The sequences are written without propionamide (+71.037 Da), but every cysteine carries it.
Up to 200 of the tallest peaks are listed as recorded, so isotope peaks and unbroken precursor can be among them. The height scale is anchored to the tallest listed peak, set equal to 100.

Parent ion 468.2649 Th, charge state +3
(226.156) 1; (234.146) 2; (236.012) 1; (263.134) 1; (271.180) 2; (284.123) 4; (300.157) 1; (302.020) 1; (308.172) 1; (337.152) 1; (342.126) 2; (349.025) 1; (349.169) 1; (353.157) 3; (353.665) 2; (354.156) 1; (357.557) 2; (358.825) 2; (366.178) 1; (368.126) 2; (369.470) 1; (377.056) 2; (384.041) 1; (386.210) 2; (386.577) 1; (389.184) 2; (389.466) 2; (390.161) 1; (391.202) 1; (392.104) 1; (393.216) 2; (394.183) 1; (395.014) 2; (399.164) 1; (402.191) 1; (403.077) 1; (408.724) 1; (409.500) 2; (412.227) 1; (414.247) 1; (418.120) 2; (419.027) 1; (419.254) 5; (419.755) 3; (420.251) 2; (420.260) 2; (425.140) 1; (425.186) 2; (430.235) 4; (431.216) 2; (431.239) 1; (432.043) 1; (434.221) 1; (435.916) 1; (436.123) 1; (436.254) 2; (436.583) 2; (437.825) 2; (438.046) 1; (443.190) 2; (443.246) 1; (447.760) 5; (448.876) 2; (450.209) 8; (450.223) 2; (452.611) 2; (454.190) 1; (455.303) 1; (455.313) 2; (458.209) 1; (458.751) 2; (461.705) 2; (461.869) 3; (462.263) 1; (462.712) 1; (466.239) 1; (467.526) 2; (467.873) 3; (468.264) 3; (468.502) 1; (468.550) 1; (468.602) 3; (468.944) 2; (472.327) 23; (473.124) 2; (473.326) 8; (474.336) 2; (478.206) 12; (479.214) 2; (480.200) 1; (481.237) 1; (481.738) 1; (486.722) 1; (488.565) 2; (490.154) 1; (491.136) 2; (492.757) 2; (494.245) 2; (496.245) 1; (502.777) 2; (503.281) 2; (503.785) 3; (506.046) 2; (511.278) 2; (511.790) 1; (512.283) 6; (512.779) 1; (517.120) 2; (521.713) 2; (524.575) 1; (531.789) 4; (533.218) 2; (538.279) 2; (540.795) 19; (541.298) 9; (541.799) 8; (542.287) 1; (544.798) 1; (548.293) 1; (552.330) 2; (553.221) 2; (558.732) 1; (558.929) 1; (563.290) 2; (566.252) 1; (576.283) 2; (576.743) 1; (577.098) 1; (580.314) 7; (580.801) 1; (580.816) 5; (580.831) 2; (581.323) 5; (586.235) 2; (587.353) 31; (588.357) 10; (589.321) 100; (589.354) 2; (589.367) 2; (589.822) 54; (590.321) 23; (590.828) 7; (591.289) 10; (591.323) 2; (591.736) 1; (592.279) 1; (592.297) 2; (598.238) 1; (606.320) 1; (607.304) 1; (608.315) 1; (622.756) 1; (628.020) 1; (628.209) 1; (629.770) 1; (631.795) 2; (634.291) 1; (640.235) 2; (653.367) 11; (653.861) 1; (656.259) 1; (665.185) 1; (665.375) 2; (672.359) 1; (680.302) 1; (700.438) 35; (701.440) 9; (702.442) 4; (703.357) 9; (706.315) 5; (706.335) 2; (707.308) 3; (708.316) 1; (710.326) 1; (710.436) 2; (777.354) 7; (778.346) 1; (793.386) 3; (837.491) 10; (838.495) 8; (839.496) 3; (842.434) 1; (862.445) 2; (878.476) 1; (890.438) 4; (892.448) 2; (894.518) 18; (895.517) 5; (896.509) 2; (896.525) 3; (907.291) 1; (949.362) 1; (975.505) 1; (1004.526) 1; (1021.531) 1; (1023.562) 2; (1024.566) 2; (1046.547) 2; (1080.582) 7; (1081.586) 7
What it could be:
  PKPGEGHLDALLR (0.99)
PTMs: none
Molecular formula: C62H103N19O18
Calculated monoisotopic mass: 1401.7728 Da
Backbone bonds with an ion: 9 of 12
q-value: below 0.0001
Protein's organism: Homo sapiens
Measured neutral mass: 1401.773 Da
Order not fixed by the main ion series: A10-R13
What each peak is: 226.156 is b2 | 271.180 is y2-17 | 284.123 is int(PGE) | 300.157 is int(LDA) | 308.172 is int(GHL) | 366.178 is int(HLD) | 393.216 is y11^3+ | 408.724 is b8^2+ | 419.254 is y7^2+ | 419.755 is y7^2+ iso1 | 420.260 is y7^2+ iso2 | 435.916 is y12^3+ | 436.254 is y12^3+ iso1 | 447.760 is y8^2+ | 455.303 is y4-17 | 462.263 is prec-18^3+ | 466.239 is b9^2+ | 468.264 is prec^3+ | 468.602 is prec^3+ iso1 | 472.327 is y4 | 473.326 is y4 iso1 | 478.206 is int(PGEGH) | 479.214 is int(PGEGH) iso1 | 503.281 is y9-18^2+ | 503.785 is y9-18^2+ iso1 | 512.283 is y9^2+ | 531.789 is y10-18^2+ | 540.795 is y10^2+ | 541.298 is y10^2+ iso1 | 541.799 is y10^2+ iso2 | 580.314 is y11-18^2+ | 580.816 is y11-18^2+ iso1 | 581.323 is y11-18^2+ iso2 | 587.353 is y5 | 588.357 is y5 iso1 | 589.321 is y11^2+ | 589.822 is y11^2+ iso1 | 590.321 is y11^2+ iso2 | 590.828 is y11^2+ iso3 | 591.289 is int(PGEGHL) | 606.320 is b12-17^2+ | 653.367 is y12^2+ | 700.438 is y6 | 701.440 is y6 iso1 | 702.442 is y6 iso2 | 703.357 is b7 | 837.491 is y7 | 838.495 is y7 iso1 | 839.496 is y7 iso2 | 894.518 is y8 | 895.517 is y8 iso1 | 896.525 is y8 iso2 | 1023.562 is y9 | 1024.566 is y9 iso1 | 1080.582 is y10 | 1081.586 is y10 iso1

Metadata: In terms of species, the sample is from Homo sapiens. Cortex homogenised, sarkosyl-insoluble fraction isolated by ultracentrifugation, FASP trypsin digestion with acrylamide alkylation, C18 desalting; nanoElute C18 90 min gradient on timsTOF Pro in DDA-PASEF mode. Sample details: material: cerebral cortex; clinical group: chronic traumatic encephalopathy; extract: sarkosyl-insoluble fraction. Enzyme: trypsin. Spectrometer: timsTOF Pro.